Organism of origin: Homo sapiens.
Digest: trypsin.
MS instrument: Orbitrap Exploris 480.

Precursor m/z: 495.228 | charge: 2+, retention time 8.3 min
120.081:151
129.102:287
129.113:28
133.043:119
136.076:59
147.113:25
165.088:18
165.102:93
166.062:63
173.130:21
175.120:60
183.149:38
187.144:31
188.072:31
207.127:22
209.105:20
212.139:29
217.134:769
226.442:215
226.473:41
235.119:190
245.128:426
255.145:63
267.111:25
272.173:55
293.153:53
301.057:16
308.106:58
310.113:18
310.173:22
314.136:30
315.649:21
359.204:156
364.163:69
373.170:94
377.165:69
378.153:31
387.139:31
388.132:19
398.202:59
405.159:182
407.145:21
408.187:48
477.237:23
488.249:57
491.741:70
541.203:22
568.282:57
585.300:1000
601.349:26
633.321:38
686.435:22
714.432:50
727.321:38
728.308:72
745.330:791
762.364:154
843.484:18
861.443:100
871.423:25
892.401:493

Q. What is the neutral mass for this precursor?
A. 988.441 Da, found by subtracting 1.00728 from the m/z and multiplying the difference by 2.

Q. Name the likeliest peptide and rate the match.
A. {"PFC[Carbamidomethyl]PESPR": "almost certain"}

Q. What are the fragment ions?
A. imm. F 120.081, imm. R 129.113, imm. C(cam) 133.043, y1 175.120, a2 217.134, b2 245.128, y2-NH3 255.145, y2 272.173, y5²⁺ 293.153, FC[Carbamidomethyl] internal 308.106, PES internal 314.136, y3 359.204, y6-H2O²⁺ 364.163, y6²⁺ 373.170, a3 377.165, b3 405.159, y4 488.249, y5-NH3 568.282, y5 585.300, y6-H2O 727.321, y6-NH3 728.308, y6 745.330, y7 892.401

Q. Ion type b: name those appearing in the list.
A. b2 and b3.

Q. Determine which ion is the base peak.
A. The ion y5 gives the peak at m/z 585.300; it corresponds to the last 5 residues (PESPR), charge 1+.

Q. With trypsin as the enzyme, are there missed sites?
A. Zero missed sites.